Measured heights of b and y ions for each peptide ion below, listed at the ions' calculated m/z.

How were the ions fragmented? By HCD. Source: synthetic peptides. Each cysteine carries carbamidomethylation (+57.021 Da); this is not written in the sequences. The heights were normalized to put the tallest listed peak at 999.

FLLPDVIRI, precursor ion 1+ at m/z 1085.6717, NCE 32
261.160	150	b2
288.203	70	y2
374.244	80	b3
401.287	60	y3
500.355	999	y4
586.324	50	b5
685.392	170	b6
712.435	140	y6
798.476	60	b7
825.519	50	y7
954.577	270	b8

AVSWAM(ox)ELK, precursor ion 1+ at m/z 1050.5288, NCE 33
147.113	194	y1
258.145	347	b3
260.197	708	y2
389.239	444	y3
444.224	361	b4
515.261	791	b5
536.275	819	y4
607.312	999	y5
662.297	319	b6
791.339	652	b7
793.391	264	y6
880.423	555	y7

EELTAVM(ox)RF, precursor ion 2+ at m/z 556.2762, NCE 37
166.086	53	y1
259.092	999	b2
284.649	35	y4(2+)
320.168	35	y5(2+)
322.187	193	y2
370.692	18	y6(2+)
372.177	53	b3
469.223	438	y3
568.291	736	y4
639.328	964	y5
740.376	946	y6
853.460	298	y7

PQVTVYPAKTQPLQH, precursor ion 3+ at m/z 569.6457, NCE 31
156.077	829	y1
226.119	999	b2
284.135	110	y2
325.187	390	b3
397.219	30	y3
426.235	200	b4
461.759	20	y8(2+)
494.272	539	y4
510.285	460	y9(2+)
525.303	190	b5
543.303	30	b10(2+)
591.817	310	y10(2+)
607.332	50	b11(2+)
622.331	30	y5
641.351	50	y11(2+)
688.366	220	b6
691.875	200	y12(2+)
712.401	20	b13(2+)
723.378	220	y6
741.409	280	y13(2+)
776.430	10	b14(2+)
805.438	60	y14(2+)
851.473	100	y7
856.456	40	b8
922.510	60	y8
1019.563	360	y9
1182.627	60	y10
1213.658	20	b11
1281.695	20	y11
1382.743	10	y12

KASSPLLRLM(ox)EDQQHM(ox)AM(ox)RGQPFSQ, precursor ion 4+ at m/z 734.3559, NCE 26
147.076	832	y1
200.139	166	b2
234.108	916	y2
478.230	749	y4
584.302	166	b15(3+)
633.313	250	b16(3+)
661.292	166	y11(2+)
679.361	333	b12(2+)
743.390	83	b13(2+)
777.045	166	b20(3+)
807.419	250	b14(2+)
819.731	999	b21(3+)
854.407	166	y21(3+)
901.105	416	b23(3+)
912.428	500	y23(3+)
930.116	250	b24(3+)
936.107	583	y24(3+)
1037.483	83	y9

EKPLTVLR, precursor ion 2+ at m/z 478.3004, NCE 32
175.119	40	y1
258.145	10	b2
288.203	20	y2
349.732	230	y6(2+)
387.271	30	y3
413.779	30	y7(2+)
488.319	180	y4
601.403	100	y5
698.456	999	y6

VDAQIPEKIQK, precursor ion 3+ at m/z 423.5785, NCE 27
147.113	60	y1
215.103	180	b2
275.171	40	y2
286.140	20	b3
371.727	140	y6(2+)
388.255	40	y3
414.198	30	b4
428.269	60	y7(2+)
492.298	40	y8(2+)
516.350	60	y4
527.816	210	y9(2+)
585.330	490	y10(2+)
645.393	30	y5
742.446	999	y6
855.530	150	y7

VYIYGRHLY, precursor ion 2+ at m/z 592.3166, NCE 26
182.081	380	y1
263.139	869	b2
295.165	160	y2
376.223	220	b3
404.709	70	y6(2+)
432.224	30	y3
445.238	220	b7(2+)
461.251	579	y7(2+)
501.780	330	b8(2+)
542.782	450	y8(2+)
645.347	410	y5
752.409	40	b6
808.410	999	y6
889.468	230	b7
921.494	899	y7
1084.557	90	y8

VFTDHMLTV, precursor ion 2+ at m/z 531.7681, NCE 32
110.071	180	imm(H)
118.086	966	y1
219.134	770	y2
247.144	508	b2
366.163	82	b6(2+)
408.700	197	y7(2+)
463.258	131	y4
473.229	229	b8(2+)
600.278	508	b5
715.344	65	y6
731.318	999	b6
816.392	884	y7
844.402	720	b7
945.450	410	b8
963.460	524	y8

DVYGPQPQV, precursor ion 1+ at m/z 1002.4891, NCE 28
215.103	30	b2
246.145	30	y2
343.198	999	y3
378.166	40	b3
435.187	100	b4
471.256	20	y4
532.240	20	b5
568.309	170	y5
625.330	200	y6
660.299	130	b6
757.352	20	b7
788.394	170	y7
885.410	30	b8

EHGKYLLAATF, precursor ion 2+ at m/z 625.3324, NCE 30
166.086	450	y1
267.109	310	b2
267.134	999	y2
324.130	50	b3
338.171	70	y3
409.208	30	y4
421.232	50	b7(2+)
452.225	40	b4
456.751	130	b8(2+)
492.269	200	b9(2+)
542.793	130	b10(2+)
560.811	70	y10(2+)
615.289	30	b5
728.373	160	b6
841.457	130	b7
912.494	200	b8
983.531	410	b9
1084.579	50	b10

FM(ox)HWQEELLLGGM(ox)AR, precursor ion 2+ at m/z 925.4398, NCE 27
175.119	60	y1
246.156	40	y2
295.111	120	b2
432.170	420	b3
450.213	120	y4
507.234	529	y5
618.249	220	b4
620.318	330	y6
733.403	250	y7
778.388	999	y13(2+)
846.487	190	y8
851.906	60	y14(2+)
875.350	50	b6
975.529	220	y9
1004.393	60	b7
1104.572	350	y10
1117.477	130	b8
1230.561	150	b9
1232.630	529	y11
1343.645	70	b10
1418.710	310	y12
1555.769	70	y13

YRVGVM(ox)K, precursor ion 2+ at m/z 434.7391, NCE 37
147.113	390	y1
294.148	120	y2
320.172	190	b2
450.238	30	y4
476.262	450	b4
549.307	50	y5
575.330	999	b5
722.365	70	b6